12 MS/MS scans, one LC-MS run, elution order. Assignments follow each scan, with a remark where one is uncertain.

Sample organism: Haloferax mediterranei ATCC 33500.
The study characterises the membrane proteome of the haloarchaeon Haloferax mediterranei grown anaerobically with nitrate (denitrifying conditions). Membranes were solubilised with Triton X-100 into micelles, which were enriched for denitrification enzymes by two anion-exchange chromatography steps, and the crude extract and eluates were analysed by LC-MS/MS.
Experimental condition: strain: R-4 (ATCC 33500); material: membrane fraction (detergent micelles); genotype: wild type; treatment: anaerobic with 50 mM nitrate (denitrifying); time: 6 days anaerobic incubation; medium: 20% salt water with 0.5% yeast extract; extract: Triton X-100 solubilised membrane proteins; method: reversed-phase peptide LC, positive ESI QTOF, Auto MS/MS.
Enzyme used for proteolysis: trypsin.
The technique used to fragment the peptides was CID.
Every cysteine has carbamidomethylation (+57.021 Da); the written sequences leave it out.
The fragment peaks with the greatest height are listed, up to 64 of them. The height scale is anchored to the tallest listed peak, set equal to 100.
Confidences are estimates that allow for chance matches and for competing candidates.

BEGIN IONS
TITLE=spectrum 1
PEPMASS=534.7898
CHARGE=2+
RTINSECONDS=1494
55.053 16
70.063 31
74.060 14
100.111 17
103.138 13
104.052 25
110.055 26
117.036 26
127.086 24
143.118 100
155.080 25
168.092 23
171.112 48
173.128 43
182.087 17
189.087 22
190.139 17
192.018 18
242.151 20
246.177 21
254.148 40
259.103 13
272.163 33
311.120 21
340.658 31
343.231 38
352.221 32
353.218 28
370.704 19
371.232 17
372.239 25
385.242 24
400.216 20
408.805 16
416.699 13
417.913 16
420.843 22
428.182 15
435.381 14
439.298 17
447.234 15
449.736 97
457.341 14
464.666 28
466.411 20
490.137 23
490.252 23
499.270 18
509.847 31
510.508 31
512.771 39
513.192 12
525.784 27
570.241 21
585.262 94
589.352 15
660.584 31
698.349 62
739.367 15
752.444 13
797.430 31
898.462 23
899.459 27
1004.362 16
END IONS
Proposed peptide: AVTVLGEDHK
Assignment confidence: 0.99
Interpreted peaks: 74.06: T immonium, 143.12: a2, 171.11: b2, 254.15: b3-H2O, 272.16: b3, 353.22: b4-H2O, 371.23: b4, 449.74: y8++, 499.27: y9++, 525.78: precursor-H2O++, 585.26: y5, 698.35: y6, 797.43: y7, 898.46: y8

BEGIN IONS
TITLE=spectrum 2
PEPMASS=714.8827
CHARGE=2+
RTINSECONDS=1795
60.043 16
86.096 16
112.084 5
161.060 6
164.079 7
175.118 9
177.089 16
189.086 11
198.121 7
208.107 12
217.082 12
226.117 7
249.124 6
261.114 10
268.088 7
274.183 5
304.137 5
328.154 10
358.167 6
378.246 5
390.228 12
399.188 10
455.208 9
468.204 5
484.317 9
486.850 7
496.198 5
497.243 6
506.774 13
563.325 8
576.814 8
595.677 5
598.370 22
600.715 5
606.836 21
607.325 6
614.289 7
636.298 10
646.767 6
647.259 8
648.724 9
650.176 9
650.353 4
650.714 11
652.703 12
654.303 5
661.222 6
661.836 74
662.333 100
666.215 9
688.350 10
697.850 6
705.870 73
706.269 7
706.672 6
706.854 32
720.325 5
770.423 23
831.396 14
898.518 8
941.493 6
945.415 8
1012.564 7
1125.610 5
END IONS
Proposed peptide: ESSLNKGDNPIVR
Assignment confidence: 0.99
Interpreted peaks: 60.04: S immonium, 86.10: L/I immonium, 175.12: y1, 189.09: a2, 217.08: b2, 274.18: y2, 399.19: b4-H2O, 484.32: y4, 506.77: y9++, 563.33: y10++, 598.37: y5, 606.84: y11++, 650.35: y12++, 705.87: precursor-H2O++, 770.42: y7, 831.40: b8, 898.52: y8, 945.42: b9, 1012.56: y9

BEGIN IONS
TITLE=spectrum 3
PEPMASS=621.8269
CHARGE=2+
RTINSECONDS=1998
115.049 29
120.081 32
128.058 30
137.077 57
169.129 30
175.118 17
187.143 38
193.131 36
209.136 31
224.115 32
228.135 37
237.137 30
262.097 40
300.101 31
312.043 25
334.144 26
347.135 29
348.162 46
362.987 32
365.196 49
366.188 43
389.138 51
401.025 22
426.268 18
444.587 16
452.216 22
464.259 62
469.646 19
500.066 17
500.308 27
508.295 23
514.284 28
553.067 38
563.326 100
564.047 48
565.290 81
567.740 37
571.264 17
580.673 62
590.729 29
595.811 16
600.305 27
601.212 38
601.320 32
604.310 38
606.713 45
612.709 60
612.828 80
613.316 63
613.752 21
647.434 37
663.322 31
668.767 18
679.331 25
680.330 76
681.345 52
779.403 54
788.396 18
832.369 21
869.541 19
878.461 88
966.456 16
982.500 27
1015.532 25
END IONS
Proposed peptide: LNHVVVEYGGR
Assignment confidence: 0.90
Interpreted peaks: 175.12: y1, 228.14: b2, 348.16: b3-NH3, 365.20: b3, 452.22: y4, 464.26: b4, 563.33: b5, 565.29: y10++, 612.83: precursor-H2O++, 613.32: precursor-NH3++, 680.33: y6, 779.40: y7, 878.46: y8, 1015.53: y9

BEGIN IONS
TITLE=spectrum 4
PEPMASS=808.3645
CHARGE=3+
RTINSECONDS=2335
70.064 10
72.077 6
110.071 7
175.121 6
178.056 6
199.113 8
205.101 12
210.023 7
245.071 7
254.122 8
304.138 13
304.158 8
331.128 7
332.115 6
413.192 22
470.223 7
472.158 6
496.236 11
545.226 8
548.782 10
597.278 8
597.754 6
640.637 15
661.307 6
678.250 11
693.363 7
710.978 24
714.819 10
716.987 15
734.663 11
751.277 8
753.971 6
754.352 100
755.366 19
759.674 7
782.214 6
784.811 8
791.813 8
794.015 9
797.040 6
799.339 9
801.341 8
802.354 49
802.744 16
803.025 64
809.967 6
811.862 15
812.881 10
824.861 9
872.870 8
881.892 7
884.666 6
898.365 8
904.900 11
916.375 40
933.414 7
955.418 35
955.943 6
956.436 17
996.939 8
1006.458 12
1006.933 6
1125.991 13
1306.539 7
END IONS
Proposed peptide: FGAHTTADDPTVYRDDEEVER
Assignment confidence: 0.90
Interpreted peaks: 70.06: P immonium, 110.07: H immonium, 175.12: y1, 304.16: y2, 413.19: b4, 496.24: b5-H2O, 597.28: b6-H2O, 661.31: y5, 754.35: y12++, 801.34: b8, 802.35: precursor-H2O+++, 811.86: y13++, 872.87: b16-H2O++, 881.89: b16++, 898.37: b9-H2O, 904.90: y15++, 916.38: b9, 955.42: y16++, 996.94: y17-H2O++

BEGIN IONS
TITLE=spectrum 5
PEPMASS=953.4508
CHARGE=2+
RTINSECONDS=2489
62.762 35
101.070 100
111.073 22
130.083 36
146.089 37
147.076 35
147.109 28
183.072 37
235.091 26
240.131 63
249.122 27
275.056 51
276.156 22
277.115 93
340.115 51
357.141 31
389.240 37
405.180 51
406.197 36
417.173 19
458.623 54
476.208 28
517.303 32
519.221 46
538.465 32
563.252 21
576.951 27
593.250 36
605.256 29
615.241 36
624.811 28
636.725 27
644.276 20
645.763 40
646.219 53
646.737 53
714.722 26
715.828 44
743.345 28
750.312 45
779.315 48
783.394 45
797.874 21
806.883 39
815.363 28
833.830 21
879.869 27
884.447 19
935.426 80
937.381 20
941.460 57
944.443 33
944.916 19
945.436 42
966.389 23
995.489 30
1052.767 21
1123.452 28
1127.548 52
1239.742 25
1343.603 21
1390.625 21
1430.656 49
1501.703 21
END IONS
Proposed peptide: FEQASSEWGTHEQLEK
Assignment confidence: 0.90
Interpreted peaks: 101.07: Q immonium, 249.12: a2, 276.16: y2, 277.12: b2, 389.24: y3, 405.18: b3, 476.21: b4, 517.30: y4, 563.25: b5, 715.83: y12++, 750.31: b13-H2O++, 779.32: b7, 783.39: y6, 815.36: y14++, 884.45: y7, 941.46: y8, 944.44: precursor-H2O++, 944.92: precursor-NH3++, 1123.45: b10, 1127.55: y9, 1343.60: y11, 1430.66: y12, 1501.70: y13

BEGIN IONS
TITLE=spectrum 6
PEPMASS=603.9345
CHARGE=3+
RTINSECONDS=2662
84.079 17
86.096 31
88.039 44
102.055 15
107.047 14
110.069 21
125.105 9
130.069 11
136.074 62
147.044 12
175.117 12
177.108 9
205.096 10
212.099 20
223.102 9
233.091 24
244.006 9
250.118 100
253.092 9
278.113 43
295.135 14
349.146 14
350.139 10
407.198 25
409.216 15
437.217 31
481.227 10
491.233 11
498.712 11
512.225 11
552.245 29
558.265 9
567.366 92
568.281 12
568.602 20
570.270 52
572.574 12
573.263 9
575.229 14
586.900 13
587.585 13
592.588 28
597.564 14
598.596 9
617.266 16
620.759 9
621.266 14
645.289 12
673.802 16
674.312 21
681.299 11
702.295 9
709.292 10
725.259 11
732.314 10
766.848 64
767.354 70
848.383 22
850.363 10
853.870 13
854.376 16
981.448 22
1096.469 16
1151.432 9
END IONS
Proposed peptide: NYADLHDPNAEYTMR
Assignment confidence: 0.99
Interpreted peaks: 86.10: L/I immonium, 88.04: D immonium, 102.06: E immonium, 110.07: H immonium, 136.07: Y immonium, 175.12: y1, 250.12: a2, 278.11: b2, 349.15: b3, 437.22: internal-ADLH, 491.23: y8++, 570.27: y4, 617.27: y10++, 620.76: b11++, 621.27: b11++ M+1, 673.80: y11++, 681.30: y5-H2O, 702.30: b12++, 766.85: y13++, 767.35: y13++ M+1, 848.38: y14++, 981.45: y8, 1096.47: y9

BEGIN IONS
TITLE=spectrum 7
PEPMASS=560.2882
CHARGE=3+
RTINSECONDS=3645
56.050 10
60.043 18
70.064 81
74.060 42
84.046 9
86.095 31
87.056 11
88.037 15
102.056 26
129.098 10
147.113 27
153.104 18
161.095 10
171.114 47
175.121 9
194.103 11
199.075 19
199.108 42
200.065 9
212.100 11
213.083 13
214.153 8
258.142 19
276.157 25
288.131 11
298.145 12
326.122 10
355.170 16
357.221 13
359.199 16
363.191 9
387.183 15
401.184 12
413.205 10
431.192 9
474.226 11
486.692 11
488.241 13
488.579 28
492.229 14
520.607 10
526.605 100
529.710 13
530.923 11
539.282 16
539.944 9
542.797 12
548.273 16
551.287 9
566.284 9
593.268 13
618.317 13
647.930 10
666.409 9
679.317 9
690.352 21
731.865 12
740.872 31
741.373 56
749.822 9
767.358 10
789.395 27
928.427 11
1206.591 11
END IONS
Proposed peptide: TPTSIRPFWTSEEK
Assignment confidence: 0.99
Interpreted peaks: 60.04: S immonium, 70.06: P immonium, 74.06: y1++, 84.05: E-H2O immonium, 86.10: L/I immonium, 102.06: E immonium, 147.11: y1, 171.11: a2, 199.11: b2, 258.14: y2-H2O, 276.16: y2, 357.22: internal-SIR, 387.18: b4, 474.23: y4-H2O, 492.23: y4, 526.61: y13+++, 593.27: y5, 690.35: y11++, 731.87: y12-H2O++, 740.87: y12++, 741.37: y12++ M+1, 789.40: y13++

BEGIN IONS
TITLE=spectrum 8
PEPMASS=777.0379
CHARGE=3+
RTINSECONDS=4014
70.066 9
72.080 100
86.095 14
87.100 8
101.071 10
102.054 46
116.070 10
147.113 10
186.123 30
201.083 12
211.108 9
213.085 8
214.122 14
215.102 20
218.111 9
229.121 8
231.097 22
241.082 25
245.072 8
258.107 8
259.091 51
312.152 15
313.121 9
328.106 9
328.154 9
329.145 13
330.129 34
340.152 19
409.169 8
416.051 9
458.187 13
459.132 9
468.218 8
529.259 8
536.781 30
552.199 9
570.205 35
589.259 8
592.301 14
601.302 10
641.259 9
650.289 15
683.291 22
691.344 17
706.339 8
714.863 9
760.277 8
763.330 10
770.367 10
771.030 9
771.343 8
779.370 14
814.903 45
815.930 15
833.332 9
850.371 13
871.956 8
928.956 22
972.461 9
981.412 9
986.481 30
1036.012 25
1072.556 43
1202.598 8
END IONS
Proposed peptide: EEVDDIAEQVEPDDEDLLKK
Assignment confidence: 0.90
Interpreted peaks: 70.07: P immonium, 72.08: V immonium, 86.10: L/I immonium, 101.07: Q immonium, 102.05: a1, 147.11: y1, 211.11: internal-EV-H2O, 215.10: internal-VD, 229.12: internal-EV, 231.10: a2, 241.08: b2-H2O, 258.11: internal-EQ, 259.09: b2, 329.15: internal-AEQ, 330.13: internal-VDD, 340.15: b3-H2O, 536.78: y9++, 570.21: b5-H2O, 592.30: y10-H2O++, 601.30: y10++, 683.29: b6-H2O, 706.34: y12-NH3++, 714.86: y12++, 770.37: y13-H2O++, 771.03: precursor-H2O+++, 814.90: y14++, 928.96: y16++, 986.48: y17++, 1036.01: y18++, 1072.56: y9

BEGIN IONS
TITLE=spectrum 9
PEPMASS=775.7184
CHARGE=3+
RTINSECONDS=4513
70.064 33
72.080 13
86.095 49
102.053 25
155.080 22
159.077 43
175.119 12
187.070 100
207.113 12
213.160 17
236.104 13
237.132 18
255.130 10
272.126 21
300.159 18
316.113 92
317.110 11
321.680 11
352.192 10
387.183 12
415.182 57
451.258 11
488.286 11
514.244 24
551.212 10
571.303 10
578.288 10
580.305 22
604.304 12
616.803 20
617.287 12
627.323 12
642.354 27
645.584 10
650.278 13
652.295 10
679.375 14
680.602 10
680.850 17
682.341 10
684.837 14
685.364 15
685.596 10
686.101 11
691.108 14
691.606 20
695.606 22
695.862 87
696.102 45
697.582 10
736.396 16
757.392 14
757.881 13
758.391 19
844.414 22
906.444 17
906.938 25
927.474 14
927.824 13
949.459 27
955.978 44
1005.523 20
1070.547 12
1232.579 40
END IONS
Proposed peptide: DAEVVETIHVPGAYDSPLAADR
Assignment confidence: 0.90
Interpreted peaks: 70.06: P immonium, 72.08: V immonium, 86.10: L/I immonium, 102.05: E immonium, 155.08: internal-PG, 159.08: a2, 175.12: y1, 187.07: b2, 237.13: internal-HV, 316.11: b3, 321.68: y6++, 387.18: a4, 415.18: b4, 514.24: b5, 616.80: y12++, 642.35: y6, 844.41: y8, 906.44: y17++, 906.94: y17++ M+1, 955.98: y18++, 1005.52: y19++, 1232.58: y12

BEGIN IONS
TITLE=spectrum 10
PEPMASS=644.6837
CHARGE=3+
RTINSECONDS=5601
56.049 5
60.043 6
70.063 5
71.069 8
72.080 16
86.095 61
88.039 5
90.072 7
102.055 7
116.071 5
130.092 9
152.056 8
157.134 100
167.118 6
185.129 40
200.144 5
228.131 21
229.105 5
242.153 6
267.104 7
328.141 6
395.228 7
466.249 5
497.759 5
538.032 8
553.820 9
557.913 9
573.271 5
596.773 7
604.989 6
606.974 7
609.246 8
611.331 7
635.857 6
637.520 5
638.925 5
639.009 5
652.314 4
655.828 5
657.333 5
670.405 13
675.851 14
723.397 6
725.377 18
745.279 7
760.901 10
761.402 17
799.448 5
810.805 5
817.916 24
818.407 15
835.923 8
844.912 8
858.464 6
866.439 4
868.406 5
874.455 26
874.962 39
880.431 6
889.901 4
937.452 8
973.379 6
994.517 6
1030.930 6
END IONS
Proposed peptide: AILNAVEDLGHEPVWLR
Assignment confidence: 0.99
Interpreted peaks: 70.06: P immonium, 72.08: V immonium, 86.10: L/I immonium, 88.04: D immonium, 102.06: E immonium, 157.13: a2, 167.12: b2-H2O, 185.13: b2, 395.23: b4-NH3, 611.33: y10++, 639.01: precursor-NH3+++, 670.41: y5, 675.85: y11++, 725.38: y12++, 760.90: y13++, 761.40: y13++ M+1, 799.45: y6, 817.92: y14++, 874.46: y15++, 874.96: y15++ M+1

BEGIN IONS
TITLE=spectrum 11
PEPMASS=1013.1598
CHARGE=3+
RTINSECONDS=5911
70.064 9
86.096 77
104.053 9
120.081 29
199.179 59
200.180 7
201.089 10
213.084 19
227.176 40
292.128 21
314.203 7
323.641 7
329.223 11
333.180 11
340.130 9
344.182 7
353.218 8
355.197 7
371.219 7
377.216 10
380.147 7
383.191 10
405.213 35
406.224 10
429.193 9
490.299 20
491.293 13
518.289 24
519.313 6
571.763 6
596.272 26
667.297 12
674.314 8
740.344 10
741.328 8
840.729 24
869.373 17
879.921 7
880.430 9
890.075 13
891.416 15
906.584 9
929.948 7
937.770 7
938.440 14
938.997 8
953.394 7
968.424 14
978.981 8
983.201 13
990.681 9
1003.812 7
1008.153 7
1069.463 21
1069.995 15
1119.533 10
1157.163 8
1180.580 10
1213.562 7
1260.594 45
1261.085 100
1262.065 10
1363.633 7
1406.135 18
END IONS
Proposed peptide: IISGFPDAVIEDPEFTDETRPLFDGEK
Assignment confidence: 0.50
Lower-ranked matches: LSTTVTNADGEAVIEGEAVVLVDSAPDHVE - 0.10
Interpreted peaks for the first candidate: 70.06: P immonium, 86.10: L/I immonium, 120.08: F immonium, 199.18: a2, 200.18: a2 M+1, 227.18: b2, 292.13: internal-SGF, 314.20: b3, 333.18: y3, 353.22: b4-H2O, 371.22: b4, 383.19: internal-PDAV, 405.21: internal-ISGF, 490.30: a5, 518.29: b5, 937.77: y25+++, 1213.56: b22-NH3++, 1260.59: y22++, 1261.09: y22++ M+1, 1406.14: y25++

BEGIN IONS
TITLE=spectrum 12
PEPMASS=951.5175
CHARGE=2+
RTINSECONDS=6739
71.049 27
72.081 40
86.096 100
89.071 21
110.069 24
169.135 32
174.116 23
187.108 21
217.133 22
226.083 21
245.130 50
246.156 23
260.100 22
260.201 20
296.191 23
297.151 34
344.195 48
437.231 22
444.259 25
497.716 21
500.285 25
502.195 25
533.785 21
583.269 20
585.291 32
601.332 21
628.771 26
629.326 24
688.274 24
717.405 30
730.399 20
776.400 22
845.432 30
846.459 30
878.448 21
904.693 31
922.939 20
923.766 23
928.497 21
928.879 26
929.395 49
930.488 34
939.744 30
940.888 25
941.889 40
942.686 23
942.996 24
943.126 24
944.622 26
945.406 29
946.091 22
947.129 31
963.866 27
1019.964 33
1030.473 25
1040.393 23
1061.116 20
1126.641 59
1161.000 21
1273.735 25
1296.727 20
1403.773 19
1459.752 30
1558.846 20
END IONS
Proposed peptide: FPVVGEFPVNVFGGPLAR
Assignment confidence: 0.90
Interpreted peaks: 72.08: V immonium, 86.10: L/I immonium, 217.13: a2, 245.13: b2, 246.16: y2, 344.20: b3, 500.29: b5, 601.33: a6, 629.33: b6, 717.41: y7, 730.40: y14++, 776.40: b7, 943.00: precursor-NH3++, 1126.64: y11, 1459.75: y14, 1558.85: y15